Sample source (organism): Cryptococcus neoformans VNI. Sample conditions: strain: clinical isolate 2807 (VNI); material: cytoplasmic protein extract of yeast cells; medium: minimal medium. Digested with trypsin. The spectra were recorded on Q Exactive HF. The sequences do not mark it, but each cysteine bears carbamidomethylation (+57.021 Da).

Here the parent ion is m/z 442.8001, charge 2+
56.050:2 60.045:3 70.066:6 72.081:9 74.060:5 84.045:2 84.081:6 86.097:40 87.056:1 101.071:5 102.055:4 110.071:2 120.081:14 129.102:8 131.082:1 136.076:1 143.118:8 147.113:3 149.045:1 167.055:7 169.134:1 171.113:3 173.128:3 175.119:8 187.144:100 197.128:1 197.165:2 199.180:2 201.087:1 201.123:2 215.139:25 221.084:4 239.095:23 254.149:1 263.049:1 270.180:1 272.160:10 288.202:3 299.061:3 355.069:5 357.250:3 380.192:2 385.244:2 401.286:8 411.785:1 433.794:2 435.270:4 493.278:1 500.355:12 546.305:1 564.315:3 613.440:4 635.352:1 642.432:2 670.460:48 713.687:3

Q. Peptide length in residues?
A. Number of residues: 8.

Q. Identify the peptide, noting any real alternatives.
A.
  TLGLVILR (confidence 0.99)

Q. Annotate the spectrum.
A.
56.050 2 ?
60.045 3 ?
70.066 6 ?
72.081 9 imm V
74.060 5 a1
84.045 2 ?
84.081 6 ?
86.097 40 imm L/I
87.056 1 ?
101.071 5 ?
102.055 4 ?
110.071 2 ?
120.081 14 ?
129.102 8 ?
131.082 1 ?
136.076 1 ?
143.118 8 int(LG-28)
147.113 3 ?
149.045 1 ?
167.055 7 ?
169.134 1 ?
171.113 3 int(LG)
173.128 3 ?
175.119 8 y1
187.144 100 a2
197.128 1 b2-18
197.165 2 ?
199.180 2 ?
201.087 1 ?
201.123 2 ?
215.139 25 b2
221.084 4 ?
239.095 23 ?
254.149 1 b3-18
263.049 1 ?
270.180 1 int(GLV)
272.160 10 b3
288.202 3 y2
299.061 3 ?
355.069 5 ?
357.250 3 a4
380.192 2 ?
385.244 2 b4
401.286 8 y3
411.785 1 ?
433.794 2 parent-18^2+
435.270 4 ?
493.278 1 ?
500.355 12 y4
546.305 1 ?
564.315 3 ?
613.440 4 y5
635.352 1 ?
642.432 2 ?
670.460 48 y6
713.687 3 ?

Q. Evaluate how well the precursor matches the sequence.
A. By calculation the m/z is 442.8000, which means an error of +0.2 ppm.

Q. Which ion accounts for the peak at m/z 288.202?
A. m/z 288.202 represents y2, namely the last 2 residues (LR), charge 1+.

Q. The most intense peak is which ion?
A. m/z 187.144: a2, the first 2 residues (TL), charge 1+, minus CO.